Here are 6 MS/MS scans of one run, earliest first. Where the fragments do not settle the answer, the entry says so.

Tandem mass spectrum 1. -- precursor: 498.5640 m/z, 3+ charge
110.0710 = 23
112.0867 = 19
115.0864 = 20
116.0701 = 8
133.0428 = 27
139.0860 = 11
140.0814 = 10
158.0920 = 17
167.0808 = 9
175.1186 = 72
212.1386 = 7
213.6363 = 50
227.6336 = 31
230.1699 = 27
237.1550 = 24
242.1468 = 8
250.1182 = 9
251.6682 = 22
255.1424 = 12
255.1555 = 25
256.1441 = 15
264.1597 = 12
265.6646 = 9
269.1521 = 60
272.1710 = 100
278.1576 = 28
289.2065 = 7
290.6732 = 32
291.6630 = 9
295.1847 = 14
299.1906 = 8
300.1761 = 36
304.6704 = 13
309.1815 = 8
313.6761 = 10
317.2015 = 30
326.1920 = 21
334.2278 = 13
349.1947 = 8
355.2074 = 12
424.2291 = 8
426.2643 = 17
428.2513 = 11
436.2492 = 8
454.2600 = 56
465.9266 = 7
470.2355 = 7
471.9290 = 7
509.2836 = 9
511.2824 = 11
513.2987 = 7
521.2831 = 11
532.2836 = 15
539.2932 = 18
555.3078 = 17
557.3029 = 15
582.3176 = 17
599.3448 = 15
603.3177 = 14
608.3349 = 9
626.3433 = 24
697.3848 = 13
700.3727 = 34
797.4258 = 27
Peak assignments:
| m/z | ion |
|---|---|
| 272.1710 | y2 |
| 175.1186 | y1 |
| 269.1521 | b3-18^2+ |
| 454.2600 | b2 |
| 227.6336 | b2^2+ |
| 317.2015 | b1 |
| 278.1576 | b3^2+ |
| 133.0428 | C(cam) immonium |
| 230.1699 | whole tag |
| 626.3433 | b4 |
| 110.0710 | H immonium |
| 112.0867 | R-17 immonium |
| 539.2932 | y5-98 |
| 158.0920 | y1-17 |
| 555.3078 | b3 |
| 426.2643 | a2 |
| 304.6704 | b4-18^2+ |
| 697.3848 | b5 |
| 255.1424 | y2-17 |
| 355.2074 | y3-98 |
| 313.6761 | b4^2+ |
| 608.3349 | b4-18 |
| 349.1947 | b5^2+ |
| 436.2492 | b2-18 |
| 289.2065 | a1 |
Assignment: (+229.16)-SHTAAC(+57.02)PST(+79.97)PR
Certainty: 95%
Lower-ranked matches: (+229.16)-SHTAAC(+57.02)PS(+79.97)TPR (prob. 5%)
Precursor mass error: +0.3 ppm | Bond coverage: 7 of 10

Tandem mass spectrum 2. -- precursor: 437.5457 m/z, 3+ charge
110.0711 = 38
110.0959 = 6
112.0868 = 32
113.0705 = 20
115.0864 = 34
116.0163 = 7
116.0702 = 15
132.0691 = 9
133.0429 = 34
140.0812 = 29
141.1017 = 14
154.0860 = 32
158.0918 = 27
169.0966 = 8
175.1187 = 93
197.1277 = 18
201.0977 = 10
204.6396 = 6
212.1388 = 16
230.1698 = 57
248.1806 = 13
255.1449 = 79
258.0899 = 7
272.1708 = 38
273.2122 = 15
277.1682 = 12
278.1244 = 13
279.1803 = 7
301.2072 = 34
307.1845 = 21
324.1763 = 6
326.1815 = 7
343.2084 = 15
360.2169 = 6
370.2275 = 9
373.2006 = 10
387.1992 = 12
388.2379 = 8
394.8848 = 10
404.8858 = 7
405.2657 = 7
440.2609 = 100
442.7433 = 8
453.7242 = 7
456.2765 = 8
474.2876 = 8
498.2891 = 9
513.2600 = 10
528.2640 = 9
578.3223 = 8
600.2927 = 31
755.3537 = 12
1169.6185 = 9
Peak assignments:
| m/z | ion |
|---|---|
| 440.2609 | y4 |
| 175.1187 | y1 |
| 255.1449 | y2-17 |
| 230.1698 | whole tag |
| 272.1708 | y2 |
| 133.0429 | C(cam) immonium |
| 301.2072 | b1 |
| 112.0868 | R-17 immonium |
| 600.2927 | y5 |
| 158.0918 | y1-17 |
| 307.1845 | b4-98^2+ |
| 343.2084 | y3 |
| 273.2122 | a1 |
| 141.1017 | internal-PA-28 |
| 387.1992 | b5-98^2+ |
| 370.2275 | b2-18 |
| 169.0966 | internal-PA |
| 388.2379 | b2 |
| 258.0899 | internal-C(+57.02)P |
| 404.8858 | precursor-98^3+ |
| 326.1815 | y3-17 |
Assignment: (+229.16)-ASS(+79.97)RC(+57.02)PAPR
Certainty: 85%
Lower-ranked matches: (+229.16)-AS(+79.97)SRC(+57.02)PAPR (prob. 10%)
Precursor mass error: -0.9 ppm | Bond coverage: 7 of 8

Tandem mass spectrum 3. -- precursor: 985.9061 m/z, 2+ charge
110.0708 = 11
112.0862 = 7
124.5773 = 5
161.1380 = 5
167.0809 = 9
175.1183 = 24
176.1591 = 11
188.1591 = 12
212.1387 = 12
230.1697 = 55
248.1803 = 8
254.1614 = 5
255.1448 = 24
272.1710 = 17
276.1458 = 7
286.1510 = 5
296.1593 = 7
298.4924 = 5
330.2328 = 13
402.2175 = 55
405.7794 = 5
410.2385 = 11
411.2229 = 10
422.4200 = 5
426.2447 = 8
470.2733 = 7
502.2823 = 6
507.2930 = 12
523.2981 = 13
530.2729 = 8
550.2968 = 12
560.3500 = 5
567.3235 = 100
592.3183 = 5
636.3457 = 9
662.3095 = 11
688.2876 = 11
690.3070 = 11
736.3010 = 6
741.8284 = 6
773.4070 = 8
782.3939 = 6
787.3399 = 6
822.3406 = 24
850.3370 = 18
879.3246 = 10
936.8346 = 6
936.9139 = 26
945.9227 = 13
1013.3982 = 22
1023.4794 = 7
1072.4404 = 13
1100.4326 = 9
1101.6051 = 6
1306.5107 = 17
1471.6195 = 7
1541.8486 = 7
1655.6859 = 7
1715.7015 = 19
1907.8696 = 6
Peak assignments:
| m/z | ion |
|---|---|
| 567.3235 | y5 |
| 402.2175 | b2 |
| 230.1697 | whole tag |
| 936.9139 | precursor-98^2+ |
| 175.1183 | y1 |
| 255.1448 | y2-17 |
| 822.3406 | a5 |
| 1013.3982 | b6 |
| 850.3370 | b5 |
| 272.1710 | y2 |
| 1306.5107 | b9-98 |
| 1072.4404 | a7 |
| 550.2968 | y5-17 |
| 110.0708 | H immonium |
| 662.3095 | a4 |
| 690.3070 | b4 |
| 1100.4326 | b7 |
| 636.3457 | y6-98 |
| 773.4070 | y7-98 |
| 530.2729 | b3 |
| 112.0862 | R-17 immonium |
| 296.1593 | internal-PPT |
| 1471.6195 | y12-98 |
| 470.2733 | y4 |
| 502.2823 | a3 |
| 254.1614 | y2-18 |
Assignment: (+229.16)-GDQC(+57.02)C(+57.02)YSHS(+79.97)PPTPR
Certainty: 99%
Precursor mass error: -1.9 ppm | Bond coverage: 10 of 13

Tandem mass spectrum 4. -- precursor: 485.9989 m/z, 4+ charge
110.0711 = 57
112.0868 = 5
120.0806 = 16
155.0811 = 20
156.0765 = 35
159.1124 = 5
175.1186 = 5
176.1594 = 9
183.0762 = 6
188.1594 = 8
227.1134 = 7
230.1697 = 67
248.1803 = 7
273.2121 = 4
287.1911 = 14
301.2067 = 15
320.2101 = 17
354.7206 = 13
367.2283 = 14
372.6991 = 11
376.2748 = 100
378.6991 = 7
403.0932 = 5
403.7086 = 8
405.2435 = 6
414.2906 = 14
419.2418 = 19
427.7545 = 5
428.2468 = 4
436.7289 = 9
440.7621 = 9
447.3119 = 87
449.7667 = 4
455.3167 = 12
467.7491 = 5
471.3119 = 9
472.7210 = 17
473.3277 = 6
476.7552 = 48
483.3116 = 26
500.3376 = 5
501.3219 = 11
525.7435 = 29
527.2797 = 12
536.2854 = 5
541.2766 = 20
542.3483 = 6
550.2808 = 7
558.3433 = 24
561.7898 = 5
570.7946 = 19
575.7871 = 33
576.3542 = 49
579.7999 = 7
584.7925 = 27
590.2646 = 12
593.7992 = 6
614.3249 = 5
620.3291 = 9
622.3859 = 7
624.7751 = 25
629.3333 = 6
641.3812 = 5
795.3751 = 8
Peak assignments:
| m/z | ion |
|---|---|
| 376.2748 | y1 |
| 447.3119 | y2 |
| 230.1697 | whole tag |
| 576.3542 | y3 |
| 476.7552 | b7-98^2+ |
| 525.7435 | b7^2+ |
| 584.7925 | b9-98^2+ |
| 483.3116 | b3 |
| 624.7751 | b9-18^2+ |
| 558.3433 | y3-18 |
| 541.2766 | b8-98^2+ |
| 419.2418 | b6-98^2+ |
| 320.2101 | b4^2+ |
| 287.1911 | b1 |
| 354.7206 | b5-98^2+ |
| 455.3167 | a3 |
| 590.2646 | b8^2+ |
| 403.7086 | b5^2+ |
| 622.3859 | b4-17 |
| 112.0868 | R-17 immonium |
Assignment: (+229.16)-GPVRS(+79.97)EDESVEAK(+229.16)
Certainty: 99%
Precursor mass error: +0.4 ppm | Bond coverage: 9 of 12

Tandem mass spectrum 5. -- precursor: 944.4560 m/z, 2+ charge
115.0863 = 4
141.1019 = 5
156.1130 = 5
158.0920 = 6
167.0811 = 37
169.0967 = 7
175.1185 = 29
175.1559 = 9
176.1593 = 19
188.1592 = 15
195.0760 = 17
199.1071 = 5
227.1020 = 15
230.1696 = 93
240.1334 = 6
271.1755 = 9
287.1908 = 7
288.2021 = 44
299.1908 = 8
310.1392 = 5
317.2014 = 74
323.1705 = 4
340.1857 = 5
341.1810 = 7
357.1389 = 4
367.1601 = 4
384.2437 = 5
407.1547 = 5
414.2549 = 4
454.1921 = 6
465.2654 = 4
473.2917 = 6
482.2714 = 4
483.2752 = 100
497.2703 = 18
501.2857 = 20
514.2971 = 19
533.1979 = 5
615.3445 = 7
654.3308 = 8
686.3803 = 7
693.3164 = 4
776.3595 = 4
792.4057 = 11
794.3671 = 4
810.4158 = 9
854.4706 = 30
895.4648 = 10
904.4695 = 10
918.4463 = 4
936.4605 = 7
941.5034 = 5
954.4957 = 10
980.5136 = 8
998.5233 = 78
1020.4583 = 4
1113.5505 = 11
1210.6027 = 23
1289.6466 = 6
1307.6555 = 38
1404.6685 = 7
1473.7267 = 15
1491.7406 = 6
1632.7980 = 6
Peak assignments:
| m/z | ion |
|---|---|
| 483.2752 | b3-98 |
| 230.1696 | whole tag |
| 998.5233 | y10 |
| 317.2014 | b1 |
| 288.2021 | y2 |
| 1307.6555 | y13 |
| 854.4706 | y8 |
| 175.1185 | y1 |
| 1210.6027 | y12 |
| 514.2971 | y4 |
| 497.2703 | y4-17 |
| 227.1020 | internal-PE |
| 1473.7267 | y15-98 |
| 1113.5505 | y11 |
| 792.4057 | b6-98 |
| 895.4648 | precursor-98^2+ |
| 271.1755 | y2-17 |
| 980.5136 | y10-18 |
| 654.3308 | y13^2+ |
| 686.3803 | y6 |
| 169.0967 | internal-PA |
| 615.3445 | y5 |
| 341.1810 | internal-PAAT |
| 936.4605 | b8-98 |
| 1289.6466 | y13-18 |
| 158.0920 | y1-17 |
| 454.1921 | internal-PPDGS |
| 240.1334 | internal-PAA |
| 199.1071 | internal-TP |
| 941.5034 | y9 |
| 310.1392 | internal-PPD |
| 340.1857 | internal-PEI |
| 141.1019 | internal-PA-28 |
| 414.2549 | b2 |
| 357.1389 | internal-PDGS |
| 367.1601 | internal-PPDG |
Assignment: (+229.16)-SPS(+79.97)PPDGSPAATPEIR
Certainty: 99%
Precursor mass error: -0.2 ppm | Bond coverage: 13 of 15

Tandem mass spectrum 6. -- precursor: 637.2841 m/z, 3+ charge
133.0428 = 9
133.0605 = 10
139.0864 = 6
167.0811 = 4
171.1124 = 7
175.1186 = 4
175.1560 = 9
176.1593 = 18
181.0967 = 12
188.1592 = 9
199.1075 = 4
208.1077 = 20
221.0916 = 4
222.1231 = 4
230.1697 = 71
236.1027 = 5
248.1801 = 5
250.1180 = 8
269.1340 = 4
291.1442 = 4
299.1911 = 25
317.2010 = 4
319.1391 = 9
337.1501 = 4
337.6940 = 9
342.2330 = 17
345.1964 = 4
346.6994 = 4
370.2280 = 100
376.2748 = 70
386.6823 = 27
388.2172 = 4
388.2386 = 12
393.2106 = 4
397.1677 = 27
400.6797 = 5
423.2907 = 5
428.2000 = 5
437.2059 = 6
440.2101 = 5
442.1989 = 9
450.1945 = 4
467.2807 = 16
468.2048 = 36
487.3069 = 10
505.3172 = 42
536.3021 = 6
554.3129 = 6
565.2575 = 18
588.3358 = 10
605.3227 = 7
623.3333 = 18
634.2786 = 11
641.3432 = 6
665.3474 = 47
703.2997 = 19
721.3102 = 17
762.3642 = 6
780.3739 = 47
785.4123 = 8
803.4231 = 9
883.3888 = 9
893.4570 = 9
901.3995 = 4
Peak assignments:
| m/z | ion |
|---|---|
| 370.2280 | b2-98 |
| 230.1697 | whole tag |
| 376.2748 | y1 |
| 665.3474 | y3 |
| 780.3739 | y4 |
| 505.3172 | y2 |
| 468.2048 | b2 |
| 397.1677 | b1 |
| 565.2575 | b3 |
| 721.3102 | b5-98 |
| 467.2807 | b3-98 |
| 181.0967 | internal-PT-18 |
| 634.2786 | b4-18 |
| 487.3069 | y2-18 |
| 133.0428 | C(cam) immonium |
| 893.4570 | y5 |
| 171.1124 | internal-PT-28 |
| 762.3642 | y4-18 |
| 554.3129 | b4-98 |
| 440.2101 | a2 |
| 450.1945 | b2-18 |
| 199.1075 | internal-PT |
Assignment: (+229.16)-S(+79.97)APSS(+79.97)PTLDC(+57.02)EK(+229.16)
Certainty: 65%
Lower-ranked matches: (+229.16)-S(+79.97)APSSPT(+79.97)LDC(+57.02)EK(+229.16) (prob. 30%)

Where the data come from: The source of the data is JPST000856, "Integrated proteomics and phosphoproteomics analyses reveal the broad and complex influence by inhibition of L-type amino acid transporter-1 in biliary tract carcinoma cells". Sample species: Homo sapiens. The protease here was trypsin. Measurements were performed with Q Exactive as the instrument.